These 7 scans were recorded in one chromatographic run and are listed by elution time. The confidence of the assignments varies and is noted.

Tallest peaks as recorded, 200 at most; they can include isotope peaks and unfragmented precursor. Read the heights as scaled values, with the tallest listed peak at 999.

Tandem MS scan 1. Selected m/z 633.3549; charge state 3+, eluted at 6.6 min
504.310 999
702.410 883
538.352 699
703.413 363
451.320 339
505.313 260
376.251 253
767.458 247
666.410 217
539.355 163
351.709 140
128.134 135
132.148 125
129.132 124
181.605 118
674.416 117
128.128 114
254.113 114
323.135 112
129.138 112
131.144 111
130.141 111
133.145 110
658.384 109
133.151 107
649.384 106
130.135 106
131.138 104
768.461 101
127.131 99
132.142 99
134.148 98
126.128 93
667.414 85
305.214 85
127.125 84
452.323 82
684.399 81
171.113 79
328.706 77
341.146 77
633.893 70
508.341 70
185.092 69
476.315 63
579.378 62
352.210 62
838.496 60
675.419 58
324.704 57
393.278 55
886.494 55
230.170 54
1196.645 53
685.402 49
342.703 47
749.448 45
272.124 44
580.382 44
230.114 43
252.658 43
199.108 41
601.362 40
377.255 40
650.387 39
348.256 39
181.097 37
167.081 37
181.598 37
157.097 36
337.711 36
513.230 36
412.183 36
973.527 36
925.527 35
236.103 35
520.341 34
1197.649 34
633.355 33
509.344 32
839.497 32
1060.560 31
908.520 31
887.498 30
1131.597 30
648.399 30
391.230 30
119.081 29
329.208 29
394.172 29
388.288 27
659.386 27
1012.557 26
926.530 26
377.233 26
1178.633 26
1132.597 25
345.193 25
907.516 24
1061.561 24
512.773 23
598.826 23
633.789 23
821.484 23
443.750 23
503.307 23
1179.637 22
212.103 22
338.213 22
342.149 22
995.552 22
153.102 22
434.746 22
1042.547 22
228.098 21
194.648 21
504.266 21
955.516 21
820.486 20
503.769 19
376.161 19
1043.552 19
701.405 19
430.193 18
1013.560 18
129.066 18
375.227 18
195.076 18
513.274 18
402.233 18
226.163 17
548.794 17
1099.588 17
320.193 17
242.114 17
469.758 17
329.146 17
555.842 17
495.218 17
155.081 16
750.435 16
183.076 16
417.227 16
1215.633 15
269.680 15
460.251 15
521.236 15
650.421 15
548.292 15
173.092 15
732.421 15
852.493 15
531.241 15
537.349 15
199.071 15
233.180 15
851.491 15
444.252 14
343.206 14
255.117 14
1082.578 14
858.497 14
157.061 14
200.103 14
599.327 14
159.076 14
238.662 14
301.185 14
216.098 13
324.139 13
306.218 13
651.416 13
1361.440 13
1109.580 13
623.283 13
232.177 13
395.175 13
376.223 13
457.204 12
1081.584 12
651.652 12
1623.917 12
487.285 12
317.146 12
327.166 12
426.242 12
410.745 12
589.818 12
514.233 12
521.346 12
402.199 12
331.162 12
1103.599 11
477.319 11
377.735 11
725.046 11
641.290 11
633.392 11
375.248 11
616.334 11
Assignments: 126.13 (tag reporter), 127.13 (tag reporter), 127.13 (tag reporter), 128.13 (tag reporter), 128.13 (tag reporter), 129.13 (tag reporter), 129.14 (tag reporter), 130.14 (tag reporter), 130.14 (tag reporter), 131.14 (tag reporter), 131.14 (tag reporter), 132.14 (tag reporter), 132.15 (tag reporter), 133.15 (tag reporter), 133.15 (tag reporter), 134.15 (tag reporter), 155.08 (int(AT-H2O)), 157.10 (int(PS-CO)), 159.08 (int(SA)), 167.08 (int(PS-H2O)), 171.11 (int(PT-CO)), 173.09 (int(AT)), 181.10 (int(PT-H2O)), 185.09 (int(PS)), 199.11 (int(PT)), 212.10 (int(TQ-H2O)), 216.10 (int(QS)), 226.16 (y1^2), 230.11 (int(TQ)), 254.11 (int(PSS-H2O)), 255.12 (int(PSS-H2O) isotope), 269.68 (y2^2), 272.12 (int(PSS)), 305.21 (tag ion), 306.22 (tag ion isotope), 317.15 (int(TQS)), 324.70 (y3-H2O^2), 327.17 (int(QPT)), 348.26 (a1), 375.23 (y4-H2O^2), 376.25 (b1), 377.26 (b1 isotope), 410.75 (y5-H2O^2), 430.19 (int(PSSSA)), 451.32 (y1), 452.32 (y1 isotope), 476.32 (a2), 477.32 (a2 isotope), 487.29 (b2-NH3), 504.31 (b2), 505.31 (b2 isotope), 520.34 (y2-H2O), 521.35 (y2-H2O isotope), 531.24 (int(PSSSAT)), 538.35 (y2), 539.36 (y2 isotope), 589.82 (y9-H2O^2), 598.83 (y9^2), 599.33 (y9^2 isotope), 601.36 (b3), 633.36 (parent^3), 648.40 (y3-H2O), 649.38 (y3-NH3), 650.39 (y3-NH3 isotope), 666.41 (y3), 667.41 (y3 isotope), 674.42 (a4), 675.42 (a4 isotope), 684.40 (b4-H2O), 685.40 (b4-H2O isotope), 702.41 (b4), 703.41 (b4 isotope), 749.45 (y4-H2O), 750.44 (y4-NH3), 767.46 (y4), 768.46 (y4 isotope), 820.49 (y5-H2O), 838.50 (y5), 839.50 (y5 isotope), 858.50 (a6), 886.49 (b6), 887.50 (b6 isotope), 907.52 (y6-H2O), 925.53 (y6), 926.53 (y6 isotope), 955.52 (b7-H2O), 973.53 (b7), 1012.56 (y7), 1013.56 (y7 isotope), 1042.55 (b8-H2O), 1043.55 (b8-H2O isotope), 1060.56 (b8), 1061.56 (b8 isotope), 1081.58 (y8-H2O), 1082.58 (y8-H2O isotope), 1099.59 (y8), 1103.60 (a9), 1131.60 (b9), 1132.60 (b9 isotope), 1178.63 (y9-H2O), 1179.64 (y9-H2O isotope), 1196.65 (y9), 1197.65 (y9 isotope)
Potential peptides:
1. (+304.21)-AQPTPSSSATQSK(+304.21)	0.99
Bonds covered: 12 of 12

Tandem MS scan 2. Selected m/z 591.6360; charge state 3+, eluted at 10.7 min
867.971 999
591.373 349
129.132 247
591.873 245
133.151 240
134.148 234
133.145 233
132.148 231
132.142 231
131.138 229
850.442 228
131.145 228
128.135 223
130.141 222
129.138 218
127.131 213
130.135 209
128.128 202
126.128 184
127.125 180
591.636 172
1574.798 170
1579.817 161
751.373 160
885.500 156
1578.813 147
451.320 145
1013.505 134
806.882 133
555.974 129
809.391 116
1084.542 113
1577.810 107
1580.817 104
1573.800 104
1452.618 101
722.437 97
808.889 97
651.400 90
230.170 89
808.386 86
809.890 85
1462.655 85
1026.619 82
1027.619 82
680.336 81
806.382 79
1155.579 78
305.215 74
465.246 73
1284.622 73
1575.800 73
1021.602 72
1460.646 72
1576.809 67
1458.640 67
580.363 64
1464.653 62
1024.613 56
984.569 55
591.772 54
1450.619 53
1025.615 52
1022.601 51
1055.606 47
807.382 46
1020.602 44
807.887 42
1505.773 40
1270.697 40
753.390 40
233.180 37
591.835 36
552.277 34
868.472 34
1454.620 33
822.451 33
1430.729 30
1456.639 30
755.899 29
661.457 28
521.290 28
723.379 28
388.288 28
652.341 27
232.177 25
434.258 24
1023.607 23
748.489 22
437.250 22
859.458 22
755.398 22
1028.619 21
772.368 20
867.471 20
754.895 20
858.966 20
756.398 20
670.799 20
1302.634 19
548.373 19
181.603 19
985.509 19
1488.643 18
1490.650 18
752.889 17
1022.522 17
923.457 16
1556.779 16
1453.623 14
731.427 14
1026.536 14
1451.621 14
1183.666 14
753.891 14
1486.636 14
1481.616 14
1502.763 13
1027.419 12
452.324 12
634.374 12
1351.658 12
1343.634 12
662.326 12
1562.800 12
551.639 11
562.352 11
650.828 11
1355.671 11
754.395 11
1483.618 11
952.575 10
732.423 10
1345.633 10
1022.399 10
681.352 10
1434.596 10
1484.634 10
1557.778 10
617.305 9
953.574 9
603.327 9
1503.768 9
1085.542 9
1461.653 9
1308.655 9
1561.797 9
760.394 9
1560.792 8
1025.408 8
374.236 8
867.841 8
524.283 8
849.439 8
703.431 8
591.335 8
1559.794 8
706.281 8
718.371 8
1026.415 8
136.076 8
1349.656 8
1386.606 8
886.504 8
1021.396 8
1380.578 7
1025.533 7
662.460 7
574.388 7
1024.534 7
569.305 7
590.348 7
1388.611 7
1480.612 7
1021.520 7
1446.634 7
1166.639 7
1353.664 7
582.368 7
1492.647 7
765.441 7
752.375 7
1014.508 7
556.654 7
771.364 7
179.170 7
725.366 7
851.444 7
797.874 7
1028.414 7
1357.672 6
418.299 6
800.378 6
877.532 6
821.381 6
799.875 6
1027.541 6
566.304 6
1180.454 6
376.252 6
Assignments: 126.13 (tag reporter), 127.13 (tag reporter), 127.13 (tag reporter), 128.13 (tag reporter), 128.14 (tag reporter), 129.13 (tag reporter), 129.14 (tag reporter), 130.14 (tag reporter), 130.14 (tag reporter), 131.14 (tag reporter), 131.15 (tag reporter), 132.14 (tag reporter), 132.15 (tag reporter), 133.15 (tag reporter), 133.15 (tag reporter), 134.15 (tag reporter), 136.08 (Y immonium), 305.22 (tag ion), 437.25 (a1), 451.32 (y1), 452.32 (y1 isotope), 465.25 (b1), 524.28 (a2), 552.28 (b2), 591.64 (parent^3), 652.34 (a3), 662.33 (b3-H2O), 680.34 (b3), 723.38 (a4), 751.37 (b4), 752.38 (b4 isotope), 760.39 (y4), 822.45 (a5), 850.44 (b5), 851.44 (b5 isotope), 923.46 (y5), 985.51 (a6), 1013.51 (b6), 1014.51 (b6 isotope), 1022.52 (y6), 1084.54 (b7), 1085.54 (b7 isotope), 1155.58 (b8), 1308.66 (y9)
Potential peptides:
1. (+304.21)-C(+57.02)SQAVYAAEK(+304.21) plus a potassium ion in place of a proton (+37.956 Da), site not determined	0.90

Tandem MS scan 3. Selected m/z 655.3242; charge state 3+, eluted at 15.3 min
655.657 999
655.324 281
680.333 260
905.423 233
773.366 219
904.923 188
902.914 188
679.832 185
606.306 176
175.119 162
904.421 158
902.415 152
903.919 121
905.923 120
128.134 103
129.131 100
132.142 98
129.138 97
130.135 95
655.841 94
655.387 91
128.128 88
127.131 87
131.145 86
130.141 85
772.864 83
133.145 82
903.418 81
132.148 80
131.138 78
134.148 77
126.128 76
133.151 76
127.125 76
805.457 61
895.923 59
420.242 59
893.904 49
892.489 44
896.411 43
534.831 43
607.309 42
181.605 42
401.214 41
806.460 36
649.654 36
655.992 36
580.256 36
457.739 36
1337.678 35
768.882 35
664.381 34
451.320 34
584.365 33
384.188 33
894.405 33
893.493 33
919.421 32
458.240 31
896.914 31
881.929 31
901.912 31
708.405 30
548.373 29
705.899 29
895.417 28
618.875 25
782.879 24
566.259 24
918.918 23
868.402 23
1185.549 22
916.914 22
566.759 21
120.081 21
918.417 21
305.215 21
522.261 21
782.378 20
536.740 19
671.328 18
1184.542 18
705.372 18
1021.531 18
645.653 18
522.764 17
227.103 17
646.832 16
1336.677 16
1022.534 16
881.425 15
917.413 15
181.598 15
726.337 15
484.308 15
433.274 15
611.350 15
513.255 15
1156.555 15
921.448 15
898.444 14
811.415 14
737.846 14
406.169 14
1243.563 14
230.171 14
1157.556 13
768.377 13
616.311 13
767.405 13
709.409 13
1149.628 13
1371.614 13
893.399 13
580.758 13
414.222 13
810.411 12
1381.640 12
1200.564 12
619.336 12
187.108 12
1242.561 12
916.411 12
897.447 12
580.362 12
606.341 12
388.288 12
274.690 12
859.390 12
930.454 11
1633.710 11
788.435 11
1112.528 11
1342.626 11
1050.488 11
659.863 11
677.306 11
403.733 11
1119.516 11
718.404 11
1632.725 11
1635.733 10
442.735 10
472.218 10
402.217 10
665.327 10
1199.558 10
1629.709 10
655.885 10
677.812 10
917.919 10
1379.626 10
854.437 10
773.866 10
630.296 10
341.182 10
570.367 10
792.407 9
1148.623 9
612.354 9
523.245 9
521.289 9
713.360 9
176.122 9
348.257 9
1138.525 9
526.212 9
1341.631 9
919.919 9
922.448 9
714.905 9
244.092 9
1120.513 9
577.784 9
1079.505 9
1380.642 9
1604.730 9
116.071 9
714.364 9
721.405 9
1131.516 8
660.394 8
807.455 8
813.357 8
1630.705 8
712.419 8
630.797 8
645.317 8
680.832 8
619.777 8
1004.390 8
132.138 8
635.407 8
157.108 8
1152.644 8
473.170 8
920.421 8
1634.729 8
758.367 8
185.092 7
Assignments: 126.13 (tag reporter), 127.13 (tag reporter), 127.13 (tag reporter), 128.13 (tag reporter), 128.13 (tag reporter), 129.13 (tag reporter), 129.14 (tag reporter), 130.14 (tag reporter), 130.14 (tag reporter), 131.14 (tag reporter), 131.15 (tag reporter), 132.14 (tag reporter), 132.14 (tag reporter), 132.15 (tag reporter), 133.15 (tag reporter), 133.15 (tag reporter), 134.15 (tag reporter), 157.11 (y1-H2O), 175.12 (y1), 176.12 (y1 isotope), 305.22 (tag ion), 384.19 (y3-NH3), 401.21 (y3), 402.22 (y3 isotope), 420.24 (b1), 513.26 (y9-H2O^2), 522.26 (y9^2), 522.76 (y9^2 isotope), 606.31 (b3), 607.31 (b3 isotope), 611.35 (y5), 612.35 (y5 isotope), 630.30 (y11^2), 630.80 (y11^2 isotope), 649.65 (parent-NH3^3), 655.32 (parent^3), 679.83 (y12^2), 680.33 (y12^2 isotope), 680.83 (y12^2 2nd isotope), 705.37 (b4), 708.41 (y6), 709.41 (y6 isotope), 772.86 (y14^2), 788.44 (y7-NH3), 792.41 (b5), 805.46 (y7), 806.46 (y7 isotope), 892.49 (y8), 893.49 (y8 isotope), 921.45 (b6), 922.45 (b6 isotope), 1242.56 (y11-NH3), 1243.56 (y11-NH3 isotope), 1341.63 (y12-NH3), 1342.63 (y12-NH3 isotope)
Potential peptides:
1. (+304.21)-DADVSEESPPPLPER and a sodium ion in place of a proton (+21.982 Da), position not fixed by the fragments	0.90

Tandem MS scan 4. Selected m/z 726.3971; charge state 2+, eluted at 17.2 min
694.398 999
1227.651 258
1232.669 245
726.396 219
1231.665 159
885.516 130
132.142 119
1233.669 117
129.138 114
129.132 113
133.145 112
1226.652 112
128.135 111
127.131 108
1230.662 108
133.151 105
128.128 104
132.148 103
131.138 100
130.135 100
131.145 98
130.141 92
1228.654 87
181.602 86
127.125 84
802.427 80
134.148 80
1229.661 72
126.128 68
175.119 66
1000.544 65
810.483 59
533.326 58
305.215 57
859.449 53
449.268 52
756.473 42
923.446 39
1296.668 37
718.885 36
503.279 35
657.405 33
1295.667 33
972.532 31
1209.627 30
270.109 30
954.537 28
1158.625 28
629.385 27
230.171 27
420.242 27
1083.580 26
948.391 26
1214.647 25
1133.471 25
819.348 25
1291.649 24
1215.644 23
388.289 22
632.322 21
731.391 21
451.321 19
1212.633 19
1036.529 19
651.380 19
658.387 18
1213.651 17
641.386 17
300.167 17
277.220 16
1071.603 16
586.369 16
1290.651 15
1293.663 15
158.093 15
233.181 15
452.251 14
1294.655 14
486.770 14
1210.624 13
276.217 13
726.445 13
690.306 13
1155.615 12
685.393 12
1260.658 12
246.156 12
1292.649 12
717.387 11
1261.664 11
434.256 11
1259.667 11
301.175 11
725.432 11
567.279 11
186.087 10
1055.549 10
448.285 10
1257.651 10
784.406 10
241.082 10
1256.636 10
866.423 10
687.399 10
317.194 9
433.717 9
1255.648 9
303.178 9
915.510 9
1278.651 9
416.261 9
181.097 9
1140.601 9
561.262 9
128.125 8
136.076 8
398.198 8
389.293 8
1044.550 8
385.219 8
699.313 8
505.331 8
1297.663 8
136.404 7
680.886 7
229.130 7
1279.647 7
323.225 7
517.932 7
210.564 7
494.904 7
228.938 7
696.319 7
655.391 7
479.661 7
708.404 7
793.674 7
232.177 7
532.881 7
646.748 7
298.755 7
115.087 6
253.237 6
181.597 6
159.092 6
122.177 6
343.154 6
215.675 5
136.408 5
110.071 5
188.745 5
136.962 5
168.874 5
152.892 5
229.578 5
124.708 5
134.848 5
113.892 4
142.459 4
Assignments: 126.13 (tag reporter), 127.13 (tag reporter), 127.13 (tag reporter), 128.13 (tag reporter), 128.13 (tag reporter), 128.14 (tag reporter), 129.13 (tag reporter), 129.14 (tag reporter), 130.14 (tag reporter), 130.14 (tag reporter), 131.14 (tag reporter), 131.15 (tag reporter), 132.14 (tag reporter), 132.15 (tag reporter), 133.15 (tag reporter), 133.15 (tag reporter), 134.15 (tag reporter), 158.09 (y1-NH3), 175.12 (y1), 229.13 (y2-NH3), 246.16 (y2), 300.17 (y3-NH3), 305.22 (tag ion), 317.19 (y3), 416.26 (y4), 434.26 (y9-H2O^2), 452.25 (b1), 503.28 (b2-CH4SO), 567.28 (b2), 586.37 (y6), 632.32 (b3-CH4SO), 657.41 (y7), 694.40 (parent-CH4SO^2), 696.32 (b3), 717.39 (parent-H2O^2), 726.40 (parent^2), 731.39 (b4-CH4SO), 756.47 (y8), 802.43 (b5-CH4SO), 859.45 (b6-CH4SO), 866.42 (b5), 885.52 (y9), 923.45 (b6), 972.53 (b7-CH4SO), 1000.54 (y10), 1036.53 (b7), 1071.60 (b8-CH4SO), 1259.67 (b10-H2O)
Potential peptides:
1. (+304.21)-M(+15.99)DEVAGIVAAR	0.90
Bonds covered: 10 of 10

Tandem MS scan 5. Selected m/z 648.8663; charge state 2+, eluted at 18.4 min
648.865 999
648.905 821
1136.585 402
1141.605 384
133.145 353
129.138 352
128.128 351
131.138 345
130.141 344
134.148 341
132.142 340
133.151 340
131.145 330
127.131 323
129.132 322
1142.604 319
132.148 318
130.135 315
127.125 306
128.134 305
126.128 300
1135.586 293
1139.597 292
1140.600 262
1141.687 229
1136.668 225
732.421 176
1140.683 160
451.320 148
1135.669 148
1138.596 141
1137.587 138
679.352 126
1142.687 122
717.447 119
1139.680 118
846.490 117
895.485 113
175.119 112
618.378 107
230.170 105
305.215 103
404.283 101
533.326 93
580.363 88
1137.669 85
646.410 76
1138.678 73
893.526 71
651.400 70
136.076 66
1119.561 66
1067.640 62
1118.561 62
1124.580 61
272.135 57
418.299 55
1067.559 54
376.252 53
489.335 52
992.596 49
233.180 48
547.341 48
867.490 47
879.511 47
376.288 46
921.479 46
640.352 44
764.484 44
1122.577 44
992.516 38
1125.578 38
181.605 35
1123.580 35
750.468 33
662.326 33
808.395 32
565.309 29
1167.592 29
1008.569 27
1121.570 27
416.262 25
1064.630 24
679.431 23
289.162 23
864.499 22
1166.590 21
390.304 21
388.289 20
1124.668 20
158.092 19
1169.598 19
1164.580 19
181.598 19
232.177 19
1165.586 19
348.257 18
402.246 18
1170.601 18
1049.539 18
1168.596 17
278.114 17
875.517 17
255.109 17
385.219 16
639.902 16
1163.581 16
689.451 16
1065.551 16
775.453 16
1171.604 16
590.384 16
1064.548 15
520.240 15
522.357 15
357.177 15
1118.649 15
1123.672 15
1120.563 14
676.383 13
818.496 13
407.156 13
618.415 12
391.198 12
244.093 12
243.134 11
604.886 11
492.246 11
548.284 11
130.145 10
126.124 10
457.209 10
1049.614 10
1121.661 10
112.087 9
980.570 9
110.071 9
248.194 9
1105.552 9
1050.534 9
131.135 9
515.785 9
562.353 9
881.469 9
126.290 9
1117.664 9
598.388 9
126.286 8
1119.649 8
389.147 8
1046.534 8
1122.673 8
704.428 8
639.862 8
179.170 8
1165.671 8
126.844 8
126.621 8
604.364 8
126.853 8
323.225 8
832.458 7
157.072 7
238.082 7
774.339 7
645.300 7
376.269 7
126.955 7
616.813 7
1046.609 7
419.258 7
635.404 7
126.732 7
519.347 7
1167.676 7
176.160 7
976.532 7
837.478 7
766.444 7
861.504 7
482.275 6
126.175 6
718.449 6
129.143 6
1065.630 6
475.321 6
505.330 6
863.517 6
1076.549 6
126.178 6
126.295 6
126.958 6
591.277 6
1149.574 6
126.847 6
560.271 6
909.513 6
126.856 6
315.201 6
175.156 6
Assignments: 112.09 (R-NH3 immonium), 126.12 (tag reporter), 126.13 (tag reporter), 127.13 (tag reporter), 127.13 (tag reporter), 128.13 (tag reporter), 128.13 (tag reporter), 129.13 (tag reporter), 129.14 (tag reporter), 129.14 (tag reporter), 130.14 (tag reporter), 130.14 (tag reporter), 130.15 (tag reporter), 131.14 (tag reporter), 131.14 (tag reporter), 131.15 (tag reporter), 132.14 (tag reporter), 132.15 (tag reporter), 133.15 (tag reporter), 133.15 (tag reporter), 134.15 (tag reporter), 136.08 (Y immonium), 158.09 (y1-NH3), 175.12 (y1), 272.14 (y2-NH3), 289.16 (y2), 305.22 (tag ion), 348.26 (a1), 376.25 (b1), 385.22 (y3-NH3), 402.25 (y3), 489.34 (b2), 548.28 (y4-NH3), 565.31 (y4), 590.38 (a3), 618.38 (b3), 639.86 (parent-H2O^2), 640.35 (parent-NH3^2), 648.87 (parent^2), 662.33 (y5-NH3), 679.35 (y5), 704.43 (a4), 732.42 (b4), 808.40 (y6), 867.49 (a5), 895.49 (b5), 921.48 (y7), 980.57 (a6), 1008.57 (b6)
Potential peptides:
1. (+304.21)-ALENYINR	0.99
Bonds covered: 7 of 7

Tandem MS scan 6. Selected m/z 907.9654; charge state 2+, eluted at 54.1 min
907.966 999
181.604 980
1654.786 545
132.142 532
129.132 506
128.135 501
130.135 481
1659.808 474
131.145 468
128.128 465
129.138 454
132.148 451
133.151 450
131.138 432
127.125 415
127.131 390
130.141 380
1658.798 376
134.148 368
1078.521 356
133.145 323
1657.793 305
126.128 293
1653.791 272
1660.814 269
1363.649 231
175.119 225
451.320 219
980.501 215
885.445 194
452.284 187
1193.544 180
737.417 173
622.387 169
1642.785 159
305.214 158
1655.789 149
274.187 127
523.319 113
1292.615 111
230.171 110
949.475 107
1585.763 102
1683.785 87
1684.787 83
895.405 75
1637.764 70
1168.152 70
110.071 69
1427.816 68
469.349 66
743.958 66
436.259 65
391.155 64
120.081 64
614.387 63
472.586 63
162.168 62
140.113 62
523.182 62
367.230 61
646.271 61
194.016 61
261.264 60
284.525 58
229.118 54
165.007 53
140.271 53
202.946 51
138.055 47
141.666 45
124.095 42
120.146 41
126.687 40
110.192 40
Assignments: 120.08 (F immonium), 126.13 (tag reporter), 127.13 (tag reporter), 127.13 (tag reporter), 128.13 (tag reporter), 128.14 (tag reporter), 129.13 (tag reporter), 129.14 (tag reporter), 130.14 (tag reporter), 130.14 (tag reporter), 131.14 (tag reporter), 131.15 (tag reporter), 132.14 (tag reporter), 132.15 (tag reporter), 133.15 (tag reporter), 133.15 (tag reporter), 134.15 (tag reporter), 175.12 (y1), 305.21 (tag ion), 452.28 (b1), 523.32 (b2), 622.39 (b3), 737.42 (b4), 907.97 (parent^2), 949.48 (y8), 980.50 (b6), 1078.52 (y9), 1193.54 (y10), 1292.62 (y11), 1363.65 (y12)
Potential peptides:
1. (+304.21)-FAVDENLSSIMER	0.99
Bonds covered: 7 of 12

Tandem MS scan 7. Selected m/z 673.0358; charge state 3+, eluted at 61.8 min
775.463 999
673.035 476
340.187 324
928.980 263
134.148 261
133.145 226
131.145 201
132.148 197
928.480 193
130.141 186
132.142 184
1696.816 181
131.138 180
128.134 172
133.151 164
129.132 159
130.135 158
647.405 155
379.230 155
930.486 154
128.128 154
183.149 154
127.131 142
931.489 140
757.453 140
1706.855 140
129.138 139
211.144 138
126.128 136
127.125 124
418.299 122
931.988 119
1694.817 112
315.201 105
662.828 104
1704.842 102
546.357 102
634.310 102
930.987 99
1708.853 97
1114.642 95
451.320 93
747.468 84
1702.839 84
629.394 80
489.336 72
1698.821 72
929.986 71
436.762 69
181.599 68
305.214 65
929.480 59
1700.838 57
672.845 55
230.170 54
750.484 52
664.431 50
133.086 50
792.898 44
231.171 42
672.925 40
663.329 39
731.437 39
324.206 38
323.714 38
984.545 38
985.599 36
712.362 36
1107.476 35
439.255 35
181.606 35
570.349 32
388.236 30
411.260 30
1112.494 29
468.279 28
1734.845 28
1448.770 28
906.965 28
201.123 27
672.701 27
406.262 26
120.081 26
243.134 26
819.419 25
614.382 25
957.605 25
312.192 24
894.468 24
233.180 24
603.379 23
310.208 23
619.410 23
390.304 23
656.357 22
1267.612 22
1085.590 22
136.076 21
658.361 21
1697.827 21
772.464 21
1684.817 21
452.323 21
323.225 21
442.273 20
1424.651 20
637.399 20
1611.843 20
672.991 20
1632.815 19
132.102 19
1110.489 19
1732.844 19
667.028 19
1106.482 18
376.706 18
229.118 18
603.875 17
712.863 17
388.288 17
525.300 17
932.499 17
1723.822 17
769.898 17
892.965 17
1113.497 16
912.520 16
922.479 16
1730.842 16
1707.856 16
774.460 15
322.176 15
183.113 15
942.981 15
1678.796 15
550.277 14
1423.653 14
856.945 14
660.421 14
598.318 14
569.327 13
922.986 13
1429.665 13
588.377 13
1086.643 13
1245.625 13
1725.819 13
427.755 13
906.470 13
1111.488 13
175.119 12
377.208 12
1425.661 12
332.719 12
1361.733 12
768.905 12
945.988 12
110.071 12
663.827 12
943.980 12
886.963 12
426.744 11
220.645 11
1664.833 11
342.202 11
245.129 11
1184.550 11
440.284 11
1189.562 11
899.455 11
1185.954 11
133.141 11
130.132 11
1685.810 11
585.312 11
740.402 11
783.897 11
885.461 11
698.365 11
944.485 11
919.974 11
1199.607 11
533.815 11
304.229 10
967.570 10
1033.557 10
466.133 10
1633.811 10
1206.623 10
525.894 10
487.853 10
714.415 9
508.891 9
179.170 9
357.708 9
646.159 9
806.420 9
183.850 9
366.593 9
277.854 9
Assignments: 126.13 (tag reporter), 127.13 (tag reporter), 127.13 (tag reporter), 128.13 (tag reporter), 128.13 (tag reporter), 129.13 (tag reporter), 129.14 (tag reporter), 130.13 (tag reporter), 130.14 (tag reporter), 130.14 (tag reporter), 131.14 (tag reporter), 131.15 (tag reporter), 132.14 (tag reporter), 132.15 (tag reporter), 133.14 (tag reporter), 133.15 (tag reporter), 133.15 (tag reporter), 134.15 (tag reporter), 136.08 (Y immonium), 305.21 (tag ion), 406.26 (b1), 451.32 (y1), 452.32 (y1 isotope), 569.33 (b2), 637.40 (y2), 656.36 (b3), 667.03 (parent-H2O^3), 673.04 (parent^3), 750.48 (y3), 806.42 (y10^2), 819.42 (b4), 984.55 (y5), 1033.56 (b6), 1085.59 (y6), 1267.61 (b8), 1361.73 (y8), 1448.77 (y9), 1611.84 (y10)
Potential peptides:
1. (+304.21)-TYSYLTPDLWK(+304.21) with a sodium ion in place of a proton (+21.982 Da) (unlocalised)	0.40
2. none of these	0.60

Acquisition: organism=Mus musculus. Sample conditions: multiplex: pooled TMTpro-16plex channels of mixed experimental conditions. Proteins were subjected to digestion with trypsin. Mass spectrometer Orbitrap Eclipse, fragmentation HCD.